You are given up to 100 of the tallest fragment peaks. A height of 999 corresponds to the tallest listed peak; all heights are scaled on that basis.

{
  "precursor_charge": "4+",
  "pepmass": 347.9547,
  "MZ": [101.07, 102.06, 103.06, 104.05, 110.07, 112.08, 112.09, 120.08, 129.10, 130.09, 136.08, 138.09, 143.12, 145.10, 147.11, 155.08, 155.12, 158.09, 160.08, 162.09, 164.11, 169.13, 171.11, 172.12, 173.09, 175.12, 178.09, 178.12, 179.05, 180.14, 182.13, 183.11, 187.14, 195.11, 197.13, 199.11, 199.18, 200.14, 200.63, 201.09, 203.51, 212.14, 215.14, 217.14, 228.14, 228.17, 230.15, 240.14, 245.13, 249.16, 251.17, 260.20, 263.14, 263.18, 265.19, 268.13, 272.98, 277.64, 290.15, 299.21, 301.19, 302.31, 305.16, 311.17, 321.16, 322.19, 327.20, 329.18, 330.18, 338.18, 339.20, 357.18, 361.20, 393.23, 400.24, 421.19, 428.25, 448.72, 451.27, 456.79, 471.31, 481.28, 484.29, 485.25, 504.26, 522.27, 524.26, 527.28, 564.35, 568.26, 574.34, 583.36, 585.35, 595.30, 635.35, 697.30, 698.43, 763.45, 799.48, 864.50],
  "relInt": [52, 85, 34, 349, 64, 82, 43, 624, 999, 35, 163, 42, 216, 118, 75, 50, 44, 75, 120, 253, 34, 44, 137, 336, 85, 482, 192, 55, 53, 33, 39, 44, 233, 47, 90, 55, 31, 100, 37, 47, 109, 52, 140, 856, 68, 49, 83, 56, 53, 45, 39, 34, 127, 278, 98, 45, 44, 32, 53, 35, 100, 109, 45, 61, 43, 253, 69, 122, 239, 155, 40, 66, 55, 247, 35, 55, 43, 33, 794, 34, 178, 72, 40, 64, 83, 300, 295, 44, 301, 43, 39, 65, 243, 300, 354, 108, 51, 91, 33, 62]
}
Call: VKAEPTKIEAFR
Estimated probability: 99%
Mods: none | Elemental formula: C63H105N17O18 | Calculated monoisotopic mass: 1387.7823 Da | Precursor mass error: +5.3 ppm | Intensity explained: 24% | Cleavages seen: 10 of 11 | Organism: Bos taurus
Peak annotations:
- immonium E, 102.06
- immonium R-NH3, 112.09
- immonium F, 120.08
- y1-NH3, 158.09
- y1, 175.12
- b2, 228.17
- b3, 299.21
- y2-NH3, 305.16
- internal-KAE-H2O, 311.17
- y2, 322.19
- internal-PTK, 327.20
- internal-KAE, 329.18
- y3, 393.23
- b4, 428.25
- y8²⁺, 481.28
- y4-H2O, 504.26
- y4, 522.27
- y5, 635.35
- y6, 763.45
- y7, 864.50

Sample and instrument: The sample material stems from Bos taurus. Sample conditions: material: in vitro matured oocytes (pool of 200). Enzyme: trypsin. MS used: Q Exactive.